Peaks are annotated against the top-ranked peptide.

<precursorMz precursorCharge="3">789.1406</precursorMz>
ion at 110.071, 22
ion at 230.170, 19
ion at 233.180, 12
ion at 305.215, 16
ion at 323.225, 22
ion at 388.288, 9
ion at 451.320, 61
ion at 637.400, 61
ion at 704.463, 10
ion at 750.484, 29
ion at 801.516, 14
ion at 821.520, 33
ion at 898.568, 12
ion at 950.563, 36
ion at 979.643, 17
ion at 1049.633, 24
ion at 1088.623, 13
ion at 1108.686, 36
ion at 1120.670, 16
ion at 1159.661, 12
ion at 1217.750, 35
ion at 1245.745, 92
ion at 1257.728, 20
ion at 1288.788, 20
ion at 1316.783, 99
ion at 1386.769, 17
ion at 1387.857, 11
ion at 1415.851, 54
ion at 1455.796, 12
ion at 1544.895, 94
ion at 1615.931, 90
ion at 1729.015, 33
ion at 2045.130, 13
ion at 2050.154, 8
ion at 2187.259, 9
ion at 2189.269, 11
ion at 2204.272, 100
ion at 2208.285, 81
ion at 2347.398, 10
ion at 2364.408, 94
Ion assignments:
mz,ion
451.32,y1
637.40,y2
750.48,y3
821.52,y4
950.56,y5
1049.63,y6
1120.67,y7
1257.73,y8
1386.77,y9
979.64,b3
1108.69,b4
1245.75,b5
1316.78,b6
1415.85,b7
1544.90,b8
1615.93,b9
1729.02,b10
1217.75,a5
1288.79,a6
1387.86,a7
110.07,immonium H
305.22,cleaved tag
Best hit: [TMTpro]-K[TMTpro]LEEHAVEALWK[TMTpro], secure, 99%
Calculated mass: 2364.3987 Da
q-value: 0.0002
Source protein: Tuberin (Tsc2, P49816)
Organism: Rattus norvegicus
Precursor neutral mass: 2364.400 Da
Order not fixed by the main ion series: K1-E3

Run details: Species of origin: Rattus norvegicus. Experimental condition: material: hippocampus; time: aged (70 weeks old at start); tmt mix: ethanol gavage and water gavage rats; fraction: 7. Proteins were digested with trypsin. These spectra were measured on Q Exactive HF.